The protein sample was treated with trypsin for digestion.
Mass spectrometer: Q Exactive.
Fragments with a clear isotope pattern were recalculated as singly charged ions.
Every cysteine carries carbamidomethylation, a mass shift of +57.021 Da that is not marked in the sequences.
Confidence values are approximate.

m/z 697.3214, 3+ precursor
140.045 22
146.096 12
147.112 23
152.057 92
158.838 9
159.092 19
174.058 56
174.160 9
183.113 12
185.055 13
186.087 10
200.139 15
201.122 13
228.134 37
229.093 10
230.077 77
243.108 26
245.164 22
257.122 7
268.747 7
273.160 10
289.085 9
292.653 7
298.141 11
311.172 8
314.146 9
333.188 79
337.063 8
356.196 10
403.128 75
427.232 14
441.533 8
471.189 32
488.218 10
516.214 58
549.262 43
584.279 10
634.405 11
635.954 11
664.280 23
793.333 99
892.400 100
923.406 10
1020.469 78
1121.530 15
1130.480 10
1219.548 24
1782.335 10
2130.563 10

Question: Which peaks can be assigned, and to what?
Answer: b1 at 174.058 | int GQ at 186.087 | int NI-CO at 200.139 | int NI at 228.134 | int DN at 230.077 | int GGQ at 243.108 | int QQ at 257.122 | b2 at 289.085 | int GGQA at 314.146 | y3 at 333.188 | b3 at 403.128 | int AQQV at 427.232 | a4 at 488.218 | b4 at 516.214 | y5 at 549.262 | y7 at 793.333 | y8 at 892.400 | y11 at 1219.548

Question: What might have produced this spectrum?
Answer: [Acetyl]-MDNIIGGQAQQVEDTDGTR
Est. probability: 0.99
Lower-ranked matches: none close